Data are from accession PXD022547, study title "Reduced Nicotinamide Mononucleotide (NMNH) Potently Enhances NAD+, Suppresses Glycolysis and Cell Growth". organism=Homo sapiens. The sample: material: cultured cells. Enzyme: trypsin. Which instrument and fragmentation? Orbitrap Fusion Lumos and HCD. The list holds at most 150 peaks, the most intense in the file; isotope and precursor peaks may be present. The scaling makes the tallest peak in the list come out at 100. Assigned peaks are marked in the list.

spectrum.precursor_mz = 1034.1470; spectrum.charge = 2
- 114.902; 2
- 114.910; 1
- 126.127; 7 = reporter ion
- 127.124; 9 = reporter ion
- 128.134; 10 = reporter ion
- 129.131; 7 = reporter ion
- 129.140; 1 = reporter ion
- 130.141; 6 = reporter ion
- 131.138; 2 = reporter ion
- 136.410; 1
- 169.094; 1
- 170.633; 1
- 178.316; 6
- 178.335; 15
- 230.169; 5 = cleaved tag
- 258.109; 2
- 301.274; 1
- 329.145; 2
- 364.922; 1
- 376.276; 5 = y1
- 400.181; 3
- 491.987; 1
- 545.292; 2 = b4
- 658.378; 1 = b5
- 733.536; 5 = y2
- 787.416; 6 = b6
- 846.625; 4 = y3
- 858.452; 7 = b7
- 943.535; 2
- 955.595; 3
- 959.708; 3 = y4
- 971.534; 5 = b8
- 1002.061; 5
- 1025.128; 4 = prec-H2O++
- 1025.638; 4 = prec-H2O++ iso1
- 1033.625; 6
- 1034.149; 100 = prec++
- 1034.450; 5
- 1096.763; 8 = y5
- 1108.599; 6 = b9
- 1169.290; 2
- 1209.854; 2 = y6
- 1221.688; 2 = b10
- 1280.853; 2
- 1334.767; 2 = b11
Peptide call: [TMT6plex]-GSGNLEAIHIIK[TMT6plex]K[TMT6plex]
Estimated confidence: confident
Elemental formula: C85[13C]12H166N21[15N]3O24 | Error: -1.3 ppm | Backbone bonds with an ion: 9 of 12 | Organism: Homo sapiens | Precursor neutral mass: 2066.279 Da | Order not fixed by the main ion series: G1-N4